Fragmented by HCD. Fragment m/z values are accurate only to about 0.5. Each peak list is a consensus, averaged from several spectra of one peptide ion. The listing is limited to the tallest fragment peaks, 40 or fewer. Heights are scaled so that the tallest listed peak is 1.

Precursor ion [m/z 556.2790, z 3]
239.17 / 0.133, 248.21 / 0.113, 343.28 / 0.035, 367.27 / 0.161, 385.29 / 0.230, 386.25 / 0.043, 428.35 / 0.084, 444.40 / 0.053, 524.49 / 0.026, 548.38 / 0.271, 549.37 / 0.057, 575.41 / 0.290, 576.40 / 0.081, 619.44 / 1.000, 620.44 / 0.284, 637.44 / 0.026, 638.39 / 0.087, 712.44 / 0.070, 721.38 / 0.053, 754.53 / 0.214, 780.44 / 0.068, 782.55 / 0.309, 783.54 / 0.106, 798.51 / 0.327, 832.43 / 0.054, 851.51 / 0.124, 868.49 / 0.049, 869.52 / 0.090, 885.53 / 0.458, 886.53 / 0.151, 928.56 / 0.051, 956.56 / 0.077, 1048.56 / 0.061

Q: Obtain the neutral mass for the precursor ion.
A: 1665.815 Da [(m/z − 1.00728) × 3].

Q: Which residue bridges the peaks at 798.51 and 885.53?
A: The gap equals 87.02 and corresponds to serine (S), which has a residue mass of 87.03.

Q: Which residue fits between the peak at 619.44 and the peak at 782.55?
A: For a gap of 163.11, the match is tyrosine (Y), with residue mass 163.06.

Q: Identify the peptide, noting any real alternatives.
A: TRLTFYSSYYHTK - secure

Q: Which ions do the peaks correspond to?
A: 248.21 y2 | 343.28 a3 | 367.27 y3-H2O | 385.29 y3 | 386.25 y3+i | 444.40 a4 | 548.38 y4 | 549.37 y4+i | 619.44 b5 | 620.44 b5+i | 754.53 a6 | 780.44 y6-H2O | 782.55 b6 | 798.51 y6 | 851.51 b7-H2O | 868.49 y7-NH3 | 869.52 b7 | 885.53 y7 | 886.53 y7+i | 956.56 b8 | 1048.56 y8

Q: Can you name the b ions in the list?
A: b5, b6, b7 and b8.